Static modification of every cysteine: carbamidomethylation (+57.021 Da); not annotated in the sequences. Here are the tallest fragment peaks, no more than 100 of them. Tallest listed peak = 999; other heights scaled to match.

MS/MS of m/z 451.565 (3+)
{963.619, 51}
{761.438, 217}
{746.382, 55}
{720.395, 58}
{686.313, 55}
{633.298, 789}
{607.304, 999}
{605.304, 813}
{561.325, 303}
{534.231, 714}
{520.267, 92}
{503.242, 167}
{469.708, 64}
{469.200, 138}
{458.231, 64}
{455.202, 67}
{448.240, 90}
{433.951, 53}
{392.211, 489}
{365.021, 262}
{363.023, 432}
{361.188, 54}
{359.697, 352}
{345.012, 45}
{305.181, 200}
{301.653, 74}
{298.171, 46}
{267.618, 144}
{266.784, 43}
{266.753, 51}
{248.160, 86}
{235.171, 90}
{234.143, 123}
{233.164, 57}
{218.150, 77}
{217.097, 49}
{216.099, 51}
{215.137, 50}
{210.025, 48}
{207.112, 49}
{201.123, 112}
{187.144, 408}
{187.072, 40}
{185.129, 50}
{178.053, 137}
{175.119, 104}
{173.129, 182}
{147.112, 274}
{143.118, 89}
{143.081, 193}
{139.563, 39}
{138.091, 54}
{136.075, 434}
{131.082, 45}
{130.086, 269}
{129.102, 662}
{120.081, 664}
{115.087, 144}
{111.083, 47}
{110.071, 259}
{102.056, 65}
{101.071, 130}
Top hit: FDRDVLSQSGTK (prob. 0.99)
Monoisotopic mass: 1351.6732 Da; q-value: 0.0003; Neutral mass: 1351.673 Da; Residues the ladder does not order: F1-D4
Peak assignments:
101.071,Q immonium
120.081,F immonium
129.102,y1-18
130.086,y1-17
147.112,y1
173.129,internal LS-28
201.123,internal LS
216.099,internal SQ
248.160,y2
267.618,b4(2+)
305.181,y3
392.211,y4
503.242,y5-17
520.267,y5
534.231,b4
605.304,a5
607.304,y6
633.298,b5
720.395,y7
746.382,b6

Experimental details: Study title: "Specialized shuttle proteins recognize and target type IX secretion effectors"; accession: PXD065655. Organism of origin: Flavobacterium johnsoniae. Sample conditions: strain: CJ1827 (streptomycin-resistant derivative of ATCC 17061); material: cell lysate; medium: Casitone Yeast Extract (CYE); extract: anti-GFP co-immunoprecipitation after DSSO cross-linking. Protease used: trypsin. Instrument | Q Exactive Plus. Fragment m/z values are singly charged equivalents where a charge could be assigned, and as recorded otherwise.